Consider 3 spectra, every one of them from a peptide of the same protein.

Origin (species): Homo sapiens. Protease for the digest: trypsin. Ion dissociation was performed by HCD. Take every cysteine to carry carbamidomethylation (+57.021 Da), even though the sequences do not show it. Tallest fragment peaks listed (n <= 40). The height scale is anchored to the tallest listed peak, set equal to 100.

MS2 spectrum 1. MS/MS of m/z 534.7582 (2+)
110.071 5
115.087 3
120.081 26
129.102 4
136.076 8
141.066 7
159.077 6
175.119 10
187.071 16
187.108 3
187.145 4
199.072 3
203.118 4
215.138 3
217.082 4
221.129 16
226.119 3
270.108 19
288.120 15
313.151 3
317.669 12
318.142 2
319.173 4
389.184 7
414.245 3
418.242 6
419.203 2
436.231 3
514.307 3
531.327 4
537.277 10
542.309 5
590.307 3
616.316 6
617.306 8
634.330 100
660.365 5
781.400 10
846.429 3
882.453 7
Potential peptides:
1) ADTFPTNFR, probability 99%
Assigned peaks:
120.081: F immonium
159.077: a2
175.119: y1
187.071: b2
199.072: DT-H2O internal
217.082: DT internal
270.108: b3-H2O
288.120: b3
313.151: PTN internal
317.669: y5(2+)
419.203: y3-NH3
436.231: y3
537.277: y4
616.316: y5-H2O
617.306: y5-NH3
634.330: y5
781.400: y6
882.453: y7

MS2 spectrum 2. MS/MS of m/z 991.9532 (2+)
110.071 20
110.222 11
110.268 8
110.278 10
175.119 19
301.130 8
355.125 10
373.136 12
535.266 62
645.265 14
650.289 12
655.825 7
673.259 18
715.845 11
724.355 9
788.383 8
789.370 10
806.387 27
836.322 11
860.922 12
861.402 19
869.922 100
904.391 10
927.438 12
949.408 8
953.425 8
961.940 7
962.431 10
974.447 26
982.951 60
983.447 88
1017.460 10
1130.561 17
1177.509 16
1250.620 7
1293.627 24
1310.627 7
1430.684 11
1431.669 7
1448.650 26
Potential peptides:
1) EDQYHYLLDRN(deam)LSCR, probability 99%
Assigned peaks:
110.071: H immonium
175.119: y1
301.130: YH internal
355.125: b3-H2O
373.136: b3
535.266: y4
645.265: a5
650.289: y5
655.825: y10(2+)
673.259: b5
715.845: y11-NH3(2+)
724.355: y11(2+)
788.383: y6-H2O
789.370: y6-NH3
806.387: y6
836.322: b6
860.922: y13-H2O(2+)
861.402: y13-NH3(2+)
869.922: y13(2+)
904.391: y7-NH3
927.438: y14(2+)
949.408: b7
982.951: precursor-H2O(2+)
983.447: precursor-NH3(2+)
1017.460: y8-NH3
1130.561: y9-NH3
1177.509: b9
1293.627: y10-NH3
1310.627: y10
1430.684: y11-NH3
1448.650: b11

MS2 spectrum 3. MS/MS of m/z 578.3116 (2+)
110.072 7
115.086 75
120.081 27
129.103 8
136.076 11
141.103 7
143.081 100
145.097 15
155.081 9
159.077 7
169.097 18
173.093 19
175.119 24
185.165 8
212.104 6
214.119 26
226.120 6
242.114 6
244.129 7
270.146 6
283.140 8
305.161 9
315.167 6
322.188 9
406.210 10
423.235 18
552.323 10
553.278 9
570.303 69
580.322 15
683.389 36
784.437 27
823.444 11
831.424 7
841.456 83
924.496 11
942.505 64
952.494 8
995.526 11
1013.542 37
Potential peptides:
1) AAATGTIFTFR, probability 99%
Assigned peaks:
115.086: a2
120.081: F immonium
143.081: b2
145.097: AT-CO internal
155.081: AT-H2O internal
159.077: TG internal
173.093: AT internal
175.119: y1
214.119: b3
226.120: AAT-H2O internal
244.129: AAT internal
305.161: y2-NH3
315.167: b4
322.188: y2
406.210: y3-NH3
423.235: y3
553.278: y4-NH3
570.303: y4
683.389: y5
784.437: y6
823.444: y7-H2O
841.456: y7
924.496: y8-H2O
942.505: y8
995.526: y9-H2O
1013.542: y9

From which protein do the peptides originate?
Plasma serine protease inhibitor (SERPINA5, P05154).

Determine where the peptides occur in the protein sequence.
ADTFPTNFR (155-163), EDQYHYLLDRNLSCR (239-253), AAATGTIFTFR (363-373).

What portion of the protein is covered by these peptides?
Out of 406 residues, 35; that is 9%.